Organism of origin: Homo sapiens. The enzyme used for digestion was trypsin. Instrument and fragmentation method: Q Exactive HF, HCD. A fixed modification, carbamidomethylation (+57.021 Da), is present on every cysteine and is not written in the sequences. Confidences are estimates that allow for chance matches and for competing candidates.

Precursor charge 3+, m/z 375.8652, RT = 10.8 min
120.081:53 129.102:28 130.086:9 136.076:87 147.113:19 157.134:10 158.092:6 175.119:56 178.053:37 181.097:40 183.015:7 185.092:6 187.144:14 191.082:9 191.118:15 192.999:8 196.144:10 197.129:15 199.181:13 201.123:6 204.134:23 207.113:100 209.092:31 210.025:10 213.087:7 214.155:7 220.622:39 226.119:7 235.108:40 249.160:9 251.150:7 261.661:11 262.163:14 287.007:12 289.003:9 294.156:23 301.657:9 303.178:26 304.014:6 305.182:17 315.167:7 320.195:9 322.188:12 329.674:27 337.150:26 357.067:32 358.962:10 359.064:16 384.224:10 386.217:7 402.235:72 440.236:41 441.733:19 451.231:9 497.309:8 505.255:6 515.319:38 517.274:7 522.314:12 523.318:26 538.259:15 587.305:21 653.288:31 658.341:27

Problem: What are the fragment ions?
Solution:
y_1 +R	175.119
y_2 +Q	303.178
y_3 +H	440.236
y_3++	220.622
y_4 +F	587.305
y_4++	294.156
y_5 +A	658.341
y_5++	329.674
y_6++ +L	386.217
y_1-NH3	158.092
y_7-NH3++	441.733
b_2-H2O	209.092
b_3-H2O	337.150
imm F	120.081

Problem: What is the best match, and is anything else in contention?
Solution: EPQLAFHQR (very high)

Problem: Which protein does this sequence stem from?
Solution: 26S proteasome non-ATPase regulatory subunit 3 (PSMD3, O43242), residues 471 to 479.

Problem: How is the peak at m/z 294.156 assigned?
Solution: Identity of m/z 294.156: y_4++ - the last 4 residues (FHQR), charge 2+.